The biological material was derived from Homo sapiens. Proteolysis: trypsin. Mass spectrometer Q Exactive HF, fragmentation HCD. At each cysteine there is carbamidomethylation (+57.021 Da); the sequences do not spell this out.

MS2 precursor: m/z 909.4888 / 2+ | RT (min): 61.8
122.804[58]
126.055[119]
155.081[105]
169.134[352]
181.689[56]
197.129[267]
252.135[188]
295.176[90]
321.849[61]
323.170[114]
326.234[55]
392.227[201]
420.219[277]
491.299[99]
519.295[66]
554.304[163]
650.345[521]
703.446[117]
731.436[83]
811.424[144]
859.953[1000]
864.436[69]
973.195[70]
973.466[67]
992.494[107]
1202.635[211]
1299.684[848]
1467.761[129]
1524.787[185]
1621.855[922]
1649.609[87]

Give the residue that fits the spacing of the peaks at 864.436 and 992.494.
Here the gap is 128.058, a match for glutamine (Q) with its residue mass of 128.059.

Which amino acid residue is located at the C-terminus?
R = arginine.

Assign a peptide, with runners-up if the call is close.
{"VPPGPAPPLQFYPQGPR": "99%"}

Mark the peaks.
155.081	PG internal
169.134	a2
197.129	b2
252.135	PPG internal
323.170	PGPA internal
491.299	a6
519.295	b6
554.304	y5
650.345	y11^2
811.424	y15^2
859.953	y16^2
864.436	y7
992.494	y8
1202.635	y10
1299.684	y11
1467.761	y13
1524.787	y14
1621.855	y15

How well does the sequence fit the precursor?
The calculated value is m/z 909.4885, and the resulting error is +0.3 ppm.

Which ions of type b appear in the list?
b2 and b6.

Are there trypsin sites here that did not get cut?
No, none.

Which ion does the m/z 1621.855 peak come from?
mz=1621.855; ion=y15; description=the last 15 residues (PGPAPPLQFYPQGPR), charge 1+